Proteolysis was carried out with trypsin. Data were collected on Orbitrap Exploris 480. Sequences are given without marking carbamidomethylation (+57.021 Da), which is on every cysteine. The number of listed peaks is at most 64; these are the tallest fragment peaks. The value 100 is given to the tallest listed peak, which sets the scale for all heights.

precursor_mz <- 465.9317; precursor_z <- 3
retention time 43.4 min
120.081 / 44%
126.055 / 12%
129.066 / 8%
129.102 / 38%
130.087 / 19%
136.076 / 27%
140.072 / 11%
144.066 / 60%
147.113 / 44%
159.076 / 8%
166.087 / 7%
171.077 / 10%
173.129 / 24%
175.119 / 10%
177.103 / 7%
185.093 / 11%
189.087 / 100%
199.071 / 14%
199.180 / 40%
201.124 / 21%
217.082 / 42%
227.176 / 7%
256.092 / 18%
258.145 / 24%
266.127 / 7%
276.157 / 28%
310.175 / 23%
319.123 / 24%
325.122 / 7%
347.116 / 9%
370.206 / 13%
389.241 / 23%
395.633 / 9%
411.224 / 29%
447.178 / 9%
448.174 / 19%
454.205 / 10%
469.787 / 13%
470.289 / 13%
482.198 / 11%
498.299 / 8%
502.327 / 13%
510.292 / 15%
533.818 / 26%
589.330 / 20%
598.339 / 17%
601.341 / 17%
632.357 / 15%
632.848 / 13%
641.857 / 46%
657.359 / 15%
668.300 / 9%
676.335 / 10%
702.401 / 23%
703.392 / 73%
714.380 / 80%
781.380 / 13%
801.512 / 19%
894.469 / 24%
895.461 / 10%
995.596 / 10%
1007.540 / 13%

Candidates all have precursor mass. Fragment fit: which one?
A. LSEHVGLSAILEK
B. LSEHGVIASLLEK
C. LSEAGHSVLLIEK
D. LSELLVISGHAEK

It's C: LSEAGHSVLLIEK.

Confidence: 0.99
Peak annotations: 147.113 is y1 | 276.157 is y2 | 389.241 is y3 | 502.327 is y4 | 801.512 is y7 | 469.787 is y8(2+) | 995.596 is y9 | 498.299 is y9(2+) | 533.818 is y10(2+) | 598.339 is y11(2+) | 641.857 is y12(2+) | 201.124 is b2 | 781.380 is b8 | 894.469 is b9 | 129.102 is y1-H2O | 130.087 is y1-NH3 | 258.145 is y2-H2O | 589.330 is y11-H2O(2+) | 632.848 is y12-H2O(2+) | 173.129 is a2 | 266.127 is int(AGH) | 470.289 is y8(2+) 13C
Further peaks fit a co-eluting peptide: DTGFVTYK [z=2] - 217.082 is b2 | 310.175 is y2 | 411.224 is y3 | 510.292 is y4 | 657.359 is y5 | 714.380 is y6